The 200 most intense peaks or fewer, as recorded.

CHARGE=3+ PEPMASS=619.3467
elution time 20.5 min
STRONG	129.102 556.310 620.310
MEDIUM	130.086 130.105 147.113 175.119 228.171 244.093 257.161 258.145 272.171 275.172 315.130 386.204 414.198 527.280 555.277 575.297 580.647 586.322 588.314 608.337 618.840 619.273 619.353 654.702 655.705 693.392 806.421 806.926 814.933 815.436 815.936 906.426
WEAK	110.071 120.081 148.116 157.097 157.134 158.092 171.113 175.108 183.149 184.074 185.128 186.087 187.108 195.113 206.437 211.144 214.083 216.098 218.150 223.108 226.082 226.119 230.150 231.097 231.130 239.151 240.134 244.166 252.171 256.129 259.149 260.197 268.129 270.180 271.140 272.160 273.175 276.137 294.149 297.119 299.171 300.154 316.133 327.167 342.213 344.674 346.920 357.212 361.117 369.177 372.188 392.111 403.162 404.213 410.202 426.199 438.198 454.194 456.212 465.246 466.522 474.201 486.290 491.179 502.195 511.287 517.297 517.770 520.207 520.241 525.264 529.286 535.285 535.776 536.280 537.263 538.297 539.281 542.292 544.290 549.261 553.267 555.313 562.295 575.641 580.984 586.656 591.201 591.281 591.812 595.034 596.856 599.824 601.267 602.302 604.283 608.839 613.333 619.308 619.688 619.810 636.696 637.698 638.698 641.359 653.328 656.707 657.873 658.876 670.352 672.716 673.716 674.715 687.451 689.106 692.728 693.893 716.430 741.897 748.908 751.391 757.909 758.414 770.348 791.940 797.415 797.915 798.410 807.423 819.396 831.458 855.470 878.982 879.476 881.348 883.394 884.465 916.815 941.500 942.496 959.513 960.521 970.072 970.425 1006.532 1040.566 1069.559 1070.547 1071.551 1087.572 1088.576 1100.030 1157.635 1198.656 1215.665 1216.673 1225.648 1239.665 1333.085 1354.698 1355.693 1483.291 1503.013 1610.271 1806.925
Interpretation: VKNEAVKQQDKALEQK (0.99)
Mods: none
Monoisotopic mass: 1855.0163 Da
Mass error: +1.0 ppm
Matched intensity: 46%
Bonds covered: 14 of 15
Protein: Microtubule-associated protein 1A (MAP1A, P78559)
Position in protein: 1396-1411
Protein's organism: Homo sapiens
Explained peaks: 129.102 = y1-H2O, 130.086 = y1-NH3, 130.105 = y1-H2O iso1, 147.113 = y1, 148.116 = y1 iso1, 211.144 = b2-NH3, 228.171 = b2, 257.161 = y2-H2O, 258.145 = y2-NH3, 259.149 = y2-NH3 iso1, 275.172 = y2, 297.119 = NEA-H2O internal, 300.154 = EAV internal, 315.130 = NEA internal, 316.133 = NEA internal iso1, 342.213 = b3, 372.188 = KNE internal, 386.204 = y3-H2O, 404.213 = y3, 414.198 = NEAV internal, 517.297 = y4, 525.264 = b5-NH3, 535.285 = y9-H2O++, 535.776 = y9-NH3++, 536.280 = y9-NH3++ iso1, 542.292 = b5, 544.290 = y9++, 562.295 = b10-NH3++, 586.322 = y15+++, 586.656 = y15+++ iso1, 599.824 = y10-NH3++, 608.337 = y10++, 608.839 = y10++ iso1, 641.359 = b6, 657.873 = y11++, 693.392 = y12++, 693.893 = y12++ iso1, 716.430 = y6, 748.908 = y13-H2O++, 757.909 = y13++, 758.414 = y13++ iso1, 806.421 = y14-NH3++, 806.926 = y14-NH3++ iso1, 807.423 = y14-NH3++ iso2, 814.933 = y14++, 815.436 = y14++ iso1, 815.936 = y14++ iso2, 831.458 = y7, 855.470 = b15++, 878.982 = y15++, 879.476 = y15++ iso1, 941.500 = y8-H2O, 942.496 = y8-NH3, 959.513 = y8, 960.521 = y8 iso1, 1069.559 = y9-H2O, 1070.547 = y9-NH3, 1071.551 = y9-NH3 iso1, 1087.572 = y9, 1088.576 = y9 iso1, 1215.665 = y10, 1216.673 = y10 iso1

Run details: The biological material was derived from Homo sapiens. A draft map of the human proteome built by deep proteomic profiling of 30 histologically normal human samples: 17 adult tissues, 7 fetal tissues and 6 purified primary blood cell types. Each sample was fractionated at protein level (SDS-PAGE gel) or peptide level (basic reversed-phase), and each fraction was analysed by high-resolution LC-MS/MS on two Orbitrap instruments. The technique used to fragment the peptides was HCD.